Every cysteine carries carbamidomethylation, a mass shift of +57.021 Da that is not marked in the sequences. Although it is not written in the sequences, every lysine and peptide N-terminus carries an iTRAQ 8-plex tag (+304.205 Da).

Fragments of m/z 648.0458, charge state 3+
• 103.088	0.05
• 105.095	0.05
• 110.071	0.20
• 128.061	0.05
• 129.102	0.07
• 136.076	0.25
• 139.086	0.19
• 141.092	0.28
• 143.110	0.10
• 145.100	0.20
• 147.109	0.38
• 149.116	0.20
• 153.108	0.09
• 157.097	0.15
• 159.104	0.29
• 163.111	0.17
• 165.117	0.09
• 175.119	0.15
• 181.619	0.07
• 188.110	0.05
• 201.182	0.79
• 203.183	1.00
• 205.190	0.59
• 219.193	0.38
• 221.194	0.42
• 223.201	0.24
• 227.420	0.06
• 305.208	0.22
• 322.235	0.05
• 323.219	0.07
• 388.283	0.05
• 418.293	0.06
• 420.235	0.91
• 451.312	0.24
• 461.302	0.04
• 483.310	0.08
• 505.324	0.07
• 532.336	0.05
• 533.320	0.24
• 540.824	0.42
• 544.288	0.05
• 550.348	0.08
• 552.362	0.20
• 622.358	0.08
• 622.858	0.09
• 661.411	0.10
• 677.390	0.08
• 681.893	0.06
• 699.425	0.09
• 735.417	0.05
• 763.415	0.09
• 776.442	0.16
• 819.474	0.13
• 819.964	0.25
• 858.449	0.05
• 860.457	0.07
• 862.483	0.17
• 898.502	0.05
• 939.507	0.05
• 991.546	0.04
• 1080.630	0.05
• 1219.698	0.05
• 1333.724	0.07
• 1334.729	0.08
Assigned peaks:
451.31: y1 +K
552.36: y2 +T
699.43: y3 +F
862.48: y4 +Y
420.24: b1 +D
533.32: b2 +L
483.31: b3²⁺ +K
1080.63: b4 +D
540.82: b4²⁺
622.36: b5²⁺ +Y
505.32: a2
661.41: int(LKD)
136.08: Imm-Y
305.21: whole tag
622.86: b5²⁺ isotope
Best candidate: DLKDYFTK
Estimated confidence: very high, 99%
Molecular formula: C69[13C]21H144N19[15N]3O24 | Error: -9.4 ppm | Backbone bonds with an ion: 7 of 7 | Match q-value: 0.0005 | From protein: Heterogeneous nuclear ribonucleoprotein A/B (HNRNPAB, A0A452FKD5) | Location: 85-92 | Organism: Capra hircus | Residues whose order the peaks leave open: none

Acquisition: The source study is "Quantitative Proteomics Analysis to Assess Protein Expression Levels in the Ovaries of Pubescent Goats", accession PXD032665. The sample comes from Capra hircus. Recorded for this sample: strain: Anhui white goat; material: ovary; itraq mix: prepubertal and pubertal ovaries. Protease used: trypsin. For these measurements the instrument was Q Exactive HF.